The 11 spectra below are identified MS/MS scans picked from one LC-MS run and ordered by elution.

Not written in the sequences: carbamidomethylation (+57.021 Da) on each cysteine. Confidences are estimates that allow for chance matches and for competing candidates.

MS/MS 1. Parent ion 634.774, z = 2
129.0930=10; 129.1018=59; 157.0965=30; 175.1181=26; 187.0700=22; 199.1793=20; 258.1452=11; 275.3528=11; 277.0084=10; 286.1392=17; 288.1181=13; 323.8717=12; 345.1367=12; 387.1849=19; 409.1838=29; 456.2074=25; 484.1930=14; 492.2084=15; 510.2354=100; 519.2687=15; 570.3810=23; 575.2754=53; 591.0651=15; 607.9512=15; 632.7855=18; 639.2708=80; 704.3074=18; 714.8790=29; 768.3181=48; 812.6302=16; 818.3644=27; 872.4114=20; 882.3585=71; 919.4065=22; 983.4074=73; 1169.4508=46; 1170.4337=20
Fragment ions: 175.12: y1, 409.18: y3, 510.24: y4, 639.27: y5, 768.32: y6, 882.36: y7, 983.41: y8, 492.21: y8 2+, 157.10: b2, 286.14: b3, 387.18: b4, 575.28: y5-CH4SO, 818.36: y7-CH4SO, 919.41: y8-CH4SO, 129.10: a2, 258.15: a3, 187.07: int GE, 288.12: int GET, 345.14: int ETN
Interpretation: VGETNEETSM[+15.9949]R
Conf.: secure

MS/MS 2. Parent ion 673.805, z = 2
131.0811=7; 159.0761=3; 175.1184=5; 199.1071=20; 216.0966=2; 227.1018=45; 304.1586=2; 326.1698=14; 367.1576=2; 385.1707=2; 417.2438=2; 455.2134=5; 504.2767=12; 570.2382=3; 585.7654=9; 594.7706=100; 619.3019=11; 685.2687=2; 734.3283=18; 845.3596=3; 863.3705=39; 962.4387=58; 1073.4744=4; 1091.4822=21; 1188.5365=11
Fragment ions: 175.12: y1, 304.16: y2, 417.24: y3, 504.28: y4, 619.30: y5, 734.33: y6, 863.37: y7, 962.44: y8, 1091.48: y9, 1188.54: y10, 594.77: y10 2+, 159.08: b2, 385.17: b4, 845.36: y7-H2O, 1073.47: y9-H2O, 585.77: y10-H2O 2+, 367.16: b4-H2O, 131.08: a2, 199.11: int PE-CO, 227.10: int PE, 326.17: int PEV, 455.21: int PEVE, 570.24: int PEVED, 685.27: int PEVEDD
Interpretation: SAPEVEDDSLER
Conf.: secure

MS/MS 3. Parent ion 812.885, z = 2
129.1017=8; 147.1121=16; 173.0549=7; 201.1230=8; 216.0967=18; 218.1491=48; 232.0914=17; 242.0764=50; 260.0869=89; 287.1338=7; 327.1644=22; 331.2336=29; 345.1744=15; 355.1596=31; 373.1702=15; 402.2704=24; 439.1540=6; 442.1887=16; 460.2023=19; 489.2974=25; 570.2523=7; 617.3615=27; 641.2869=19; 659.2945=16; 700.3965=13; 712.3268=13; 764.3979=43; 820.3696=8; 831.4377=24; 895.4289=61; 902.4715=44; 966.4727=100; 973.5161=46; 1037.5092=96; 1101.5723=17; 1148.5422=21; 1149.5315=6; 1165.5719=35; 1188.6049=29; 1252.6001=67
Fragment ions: 147.11: y1, 218.15: y2, 331.23: y3, 402.27: y4, 489.30: y5, 617.36: y6, 764.40: y7, 895.43: y8, 966.47: y9, 1037.51: y10, 1165.57: y11, 1252.60: y12, 173.05: b2, 260.09: b3, 373.17: b4, 460.20: b5, 659.29: b7, 129.10: y1-H2O, 201.12: y2-NH3, 700.40: y7-CH4SO, 831.44: y8-CH4SO, 902.47: y9-CH4SO, 973.52: y10-CH4SO, 1101.57: y11-CH4SO, 1148.54: y11-NH3, 1188.60: y12-CH4SO, 242.08: b3-H2O, 355.16: b4-H2O, 442.19: b5-H2O, 570.25: b6-H2O, 641.29: b7-H2O, 712.33: b8-H2O, 232.09: a3, 345.17: a4, 216.10: int SQ, 287.13: int SQA
Interpretation: DGSLSQAAMM[+15.9949]QSALAK
Conf.: probable

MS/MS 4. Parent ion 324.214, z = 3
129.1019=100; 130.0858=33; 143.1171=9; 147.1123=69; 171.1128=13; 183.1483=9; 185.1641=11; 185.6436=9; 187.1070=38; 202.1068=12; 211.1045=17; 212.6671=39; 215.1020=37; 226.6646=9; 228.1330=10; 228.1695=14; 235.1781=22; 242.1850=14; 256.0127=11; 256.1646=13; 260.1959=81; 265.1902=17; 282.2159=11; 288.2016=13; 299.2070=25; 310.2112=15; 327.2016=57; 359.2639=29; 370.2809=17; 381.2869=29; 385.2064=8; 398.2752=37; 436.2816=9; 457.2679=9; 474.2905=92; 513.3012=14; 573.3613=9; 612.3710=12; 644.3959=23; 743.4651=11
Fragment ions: 147.11: y1, 260.20: y2, 359.26: y3, 474.29: y4, 573.36: y5, 644.40: y6, 743.47: y7, 436.28: y8 2+, 228.17: b2, 398.28: b4, 612.37: b6, 129.10: y1-H2O, 130.09: y1-NH3, 242.19: y2-H2O, 457.27: y4-NH3, 310.21: b3-NH3, 370.28: a4, 143.12: int VA-CO, 171.11: int VA, 187.11: int VD-CO, 215.10: int VD, 299.21: int KVA, 385.21: int VAVD
Interpretation: VKVAVDVLK
Conf.: secure

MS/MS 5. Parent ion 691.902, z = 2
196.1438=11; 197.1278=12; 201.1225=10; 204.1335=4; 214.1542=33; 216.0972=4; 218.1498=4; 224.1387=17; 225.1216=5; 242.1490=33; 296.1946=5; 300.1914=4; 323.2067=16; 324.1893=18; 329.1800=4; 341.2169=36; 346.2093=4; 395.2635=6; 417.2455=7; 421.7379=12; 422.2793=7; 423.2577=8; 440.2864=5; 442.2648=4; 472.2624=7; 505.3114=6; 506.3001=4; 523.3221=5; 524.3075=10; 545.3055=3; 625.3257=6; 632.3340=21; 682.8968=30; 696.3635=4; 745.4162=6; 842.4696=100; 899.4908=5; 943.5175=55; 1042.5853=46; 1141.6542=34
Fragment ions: 218.15: y2, 346.21: y3, 417.25: y4, 545.31: y5, 632.33: y6, 745.42: y7, 842.47: y8, 421.74: y8 2+, 943.52: y9, 472.26: y9 2+, 1042.59: y10, 1141.65: y11, 242.15: b2, 341.22: b3, 440.29: b4, 201.12: y2-NH3, 329.18: y3-NH3, 224.14: b2-H2O, 225.12: b2-NH3, 323.21: b3-H2O, 324.19: b3-NH3, 422.28: b4-H2O, 423.26: b4-NH3, 523.32: b5-H2O, 524.31: b5-NH3, 214.15: a2, 682.90: precursor-H2O 2+, 216.10: int SQ, 300.19: int VVT, 625.33: int PISQAQ
Interpretation: QLVVTPISQAQAK
Conf.: secure

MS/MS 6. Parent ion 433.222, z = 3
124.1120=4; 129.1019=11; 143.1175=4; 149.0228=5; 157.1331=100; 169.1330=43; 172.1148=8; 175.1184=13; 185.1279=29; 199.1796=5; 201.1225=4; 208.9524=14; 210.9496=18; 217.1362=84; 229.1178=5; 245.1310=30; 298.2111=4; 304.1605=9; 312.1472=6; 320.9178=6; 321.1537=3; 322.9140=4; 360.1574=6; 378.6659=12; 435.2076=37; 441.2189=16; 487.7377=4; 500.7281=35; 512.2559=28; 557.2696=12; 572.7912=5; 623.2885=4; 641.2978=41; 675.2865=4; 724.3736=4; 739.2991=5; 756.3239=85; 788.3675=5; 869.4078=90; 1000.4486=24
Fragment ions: 175.12: y1, 304.16: y2, 441.22: y3, 512.26: y4, 641.30: y5, 321.15: y5 2+, 756.32: y6, 378.67: y6 2+, 869.41: y7, 435.21: y7 2+, 1000.45: y8, 500.73: y8 2+, 557.27: y9 2+, 185.13: b2, 298.21: b3, 623.29: y5-H2O, 312.15: y5-H2O 2+, 739.30: y6-NH3, 157.13: a2, 201.12: int LD-CO, 217.14: int IM-CO, 229.12: int LD, 245.13: int IM, 360.16: int MLD
Interpretation: AIIMLDEAHER
Conf.: secure

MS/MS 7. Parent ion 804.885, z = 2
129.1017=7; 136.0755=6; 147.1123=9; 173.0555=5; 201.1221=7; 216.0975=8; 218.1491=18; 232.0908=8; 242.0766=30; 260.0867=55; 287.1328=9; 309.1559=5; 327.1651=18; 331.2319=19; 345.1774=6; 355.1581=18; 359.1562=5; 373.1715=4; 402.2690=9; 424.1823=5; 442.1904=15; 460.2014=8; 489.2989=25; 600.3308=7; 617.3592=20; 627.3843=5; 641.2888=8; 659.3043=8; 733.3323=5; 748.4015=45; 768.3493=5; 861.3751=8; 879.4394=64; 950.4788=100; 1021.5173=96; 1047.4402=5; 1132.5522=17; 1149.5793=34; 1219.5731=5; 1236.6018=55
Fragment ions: 147.11: y1, 218.15: y2, 331.23: y3, 402.27: y4, 489.30: y5, 617.36: y6, 748.40: y7, 879.44: y8, 950.48: y9, 1021.52: y10, 1149.58: y11, 1236.60: y12, 173.06: b2, 260.09: b3, 373.17: b4, 460.20: b5, 659.30: b7, 861.38: b9, 129.10: y1-H2O, 201.12: y2-NH3, 600.33: y6-NH3, 1132.55: y11-NH3, 1219.57: y12-NH3, 242.08: b3-H2O, 355.16: b4-H2O, 442.19: b5-H2O, 641.29: b7-H2O, 232.09: a3, 345.18: a4, 216.10: int SQ, 287.13: int SQA
Interpretation: DGSLSQAAMMQSALAK
Conf.: secure

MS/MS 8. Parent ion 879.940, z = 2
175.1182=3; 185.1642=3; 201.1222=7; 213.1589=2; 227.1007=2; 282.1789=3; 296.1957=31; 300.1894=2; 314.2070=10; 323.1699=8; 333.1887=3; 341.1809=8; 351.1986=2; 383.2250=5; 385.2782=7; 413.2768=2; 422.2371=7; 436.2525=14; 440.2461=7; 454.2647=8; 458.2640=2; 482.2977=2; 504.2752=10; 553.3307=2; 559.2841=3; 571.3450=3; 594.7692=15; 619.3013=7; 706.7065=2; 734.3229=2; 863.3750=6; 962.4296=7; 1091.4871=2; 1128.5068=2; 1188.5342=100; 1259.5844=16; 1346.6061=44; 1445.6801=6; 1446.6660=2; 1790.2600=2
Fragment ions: 175.12: y1, 504.28: y4, 619.30: y5, 734.32: y6, 863.38: y7, 962.43: y8, 1091.49: y9, 1188.53: y10, 594.77: y10 2+, 1259.58: y11, 1346.61: y12, 1445.68: y13, 201.12: b2, 314.21: b3, 413.28: b4, 571.35: b6, 296.20: b3-H2O, 482.30: b5-H2O, 553.33: b6-H2O, 385.28: a4, 185.16: int LV-CO, 213.16: int LV, 227.10: int PE, 282.18: int SLV-H2O, 300.19: int SLV
Interpretation: LSLVSAPEVEDDSLER
Conf.: secure

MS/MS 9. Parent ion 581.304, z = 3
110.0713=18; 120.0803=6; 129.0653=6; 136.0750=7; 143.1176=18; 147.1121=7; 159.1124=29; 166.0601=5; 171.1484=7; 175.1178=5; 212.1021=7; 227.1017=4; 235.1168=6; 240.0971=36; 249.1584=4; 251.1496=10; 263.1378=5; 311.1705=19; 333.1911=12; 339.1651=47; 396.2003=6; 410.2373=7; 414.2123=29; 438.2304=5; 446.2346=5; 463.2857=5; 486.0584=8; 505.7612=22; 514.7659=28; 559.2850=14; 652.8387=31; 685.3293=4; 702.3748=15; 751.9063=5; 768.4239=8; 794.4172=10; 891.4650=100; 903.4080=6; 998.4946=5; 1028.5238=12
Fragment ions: 175.12: y1, 794.42: y7, 891.47: y8, 446.23: y8 2+, 1028.52: y9, 514.77: y9 2+, 652.84: y11 2+, 702.37: y12 2+, 751.91: y13 2+, 240.10: b2, 339.17: b3, 438.23: b4, 505.76: y9-H2O 2+, 212.10: a2, 311.17: a3, 410.24: a4, 235.12: int HP, 251.15: int IH, 263.14: int VY, 414.21: int YIH, 110.07: imm. H, 120.08: imm. F, 136.08: imm. Y
Interpretation: [-17.0265]-QQVVYIHPSSALFNR
Conf.: secure

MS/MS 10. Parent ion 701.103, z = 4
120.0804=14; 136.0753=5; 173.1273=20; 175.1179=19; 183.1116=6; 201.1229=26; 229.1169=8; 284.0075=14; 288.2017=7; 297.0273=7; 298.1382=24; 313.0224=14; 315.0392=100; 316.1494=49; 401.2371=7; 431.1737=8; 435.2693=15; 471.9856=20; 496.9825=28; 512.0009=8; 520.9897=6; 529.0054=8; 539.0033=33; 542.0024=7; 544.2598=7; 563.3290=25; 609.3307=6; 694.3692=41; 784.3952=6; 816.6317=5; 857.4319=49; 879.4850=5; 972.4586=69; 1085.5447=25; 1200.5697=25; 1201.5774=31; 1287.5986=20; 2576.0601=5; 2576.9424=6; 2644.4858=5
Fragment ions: 175.12: y1, 288.20: y2, 435.27: y3, 563.33: y4, 694.37: y5, 857.43: y6, 972.46: y7, 1085.54: y8, 1200.57: y9, 1287.60: y10, 173.13: int LS-CO, 183.11: int LS-H2O, 201.12: int LS, 229.12: int VE, 298.14: int LSD-H2O, 316.15: int LSD, 431.17: int SDLD, 120.08: imm. F, 136.08: imm. Y, 1201.58: y9 13C
Interpretation: [+43.0058]-KEELEEMLVEKLSDLDYMQFIR
Conf.: probable

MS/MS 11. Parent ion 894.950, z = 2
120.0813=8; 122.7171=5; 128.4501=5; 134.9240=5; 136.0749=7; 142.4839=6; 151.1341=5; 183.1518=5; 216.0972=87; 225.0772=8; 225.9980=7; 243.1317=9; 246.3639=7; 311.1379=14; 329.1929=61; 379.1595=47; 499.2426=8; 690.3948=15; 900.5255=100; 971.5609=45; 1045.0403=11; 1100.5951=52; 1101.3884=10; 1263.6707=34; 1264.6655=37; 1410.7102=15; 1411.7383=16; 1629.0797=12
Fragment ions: 329.19: y3, 690.39: y6, 900.53: y8, 971.56: y9, 1100.60: y10, 1263.67: y11, 216.10: b2, 379.16: b3, 311.14: int YF, 120.08: imm. F, 136.07: imm. Y, 1264.67: y11 13C
Interpretation: SQYFYEAPIFTIPGR
Conf.: secure

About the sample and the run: Biological source: Homo sapiens. Fragmented using HCD.